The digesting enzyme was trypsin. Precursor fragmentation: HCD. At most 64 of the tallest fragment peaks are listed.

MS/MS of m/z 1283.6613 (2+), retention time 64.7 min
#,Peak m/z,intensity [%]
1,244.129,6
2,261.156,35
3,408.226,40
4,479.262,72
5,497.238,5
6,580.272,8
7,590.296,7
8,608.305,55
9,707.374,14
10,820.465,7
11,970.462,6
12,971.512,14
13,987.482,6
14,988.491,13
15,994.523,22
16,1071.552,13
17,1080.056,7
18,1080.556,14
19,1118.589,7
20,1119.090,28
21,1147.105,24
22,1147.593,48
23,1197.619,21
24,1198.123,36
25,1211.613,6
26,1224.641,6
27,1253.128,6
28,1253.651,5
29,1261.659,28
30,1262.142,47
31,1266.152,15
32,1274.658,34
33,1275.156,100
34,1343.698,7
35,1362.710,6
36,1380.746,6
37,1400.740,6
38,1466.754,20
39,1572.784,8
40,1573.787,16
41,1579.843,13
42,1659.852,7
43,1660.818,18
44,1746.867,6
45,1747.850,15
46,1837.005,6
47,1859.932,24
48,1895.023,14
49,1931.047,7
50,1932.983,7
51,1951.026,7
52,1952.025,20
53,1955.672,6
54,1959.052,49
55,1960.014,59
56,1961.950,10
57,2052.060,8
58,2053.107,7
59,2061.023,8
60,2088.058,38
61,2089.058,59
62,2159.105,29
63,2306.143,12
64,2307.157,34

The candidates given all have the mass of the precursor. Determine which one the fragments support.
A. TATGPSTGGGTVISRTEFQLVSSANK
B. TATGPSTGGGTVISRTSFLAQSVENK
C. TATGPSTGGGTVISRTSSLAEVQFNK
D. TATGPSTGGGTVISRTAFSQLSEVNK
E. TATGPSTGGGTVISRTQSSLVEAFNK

Answer: E
Looking at matched b and y ions, we get 14 for A, 12 for B, 15 for C, 12 for D and 26 for E.

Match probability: 0.99
Ions assigned:
  244.129 y2-NH3
  261.156 y2
  408.226 y3
  479.262 y4
  497.238 b6-H2O
  590.296 y5-H2O
  608.305 y5
  707.374 y6
  820.465 y7
  971.512 b21-NH3^2
  987.482 b12
  994.523 y9
  1071.552 b23-NH3^2
  1080.056 b23^2
  1080.556 b23^2 iso1
  1118.589 y22^2
  1147.105 y23^2
  1197.619 y24^2
  1198.123 y24^2 iso1
  1224.641 y25-NH3^2
  1274.658 p-H2O^2
  1275.156 p-NH3^2
  1343.698 b15
  1362.710 y12-NH3
  1466.754 y13
  1572.784 b17
  1579.843 y14
  1659.852 b18
  1746.867 b19
  1837.005 y17
  1859.932 b20
  1932.983 y19-H2O
  1951.026 y19
  1959.052 b21
  2052.060 y20
  2088.058 b22
  2089.058 b22 iso1
  2159.105 b23
  2306.143 b24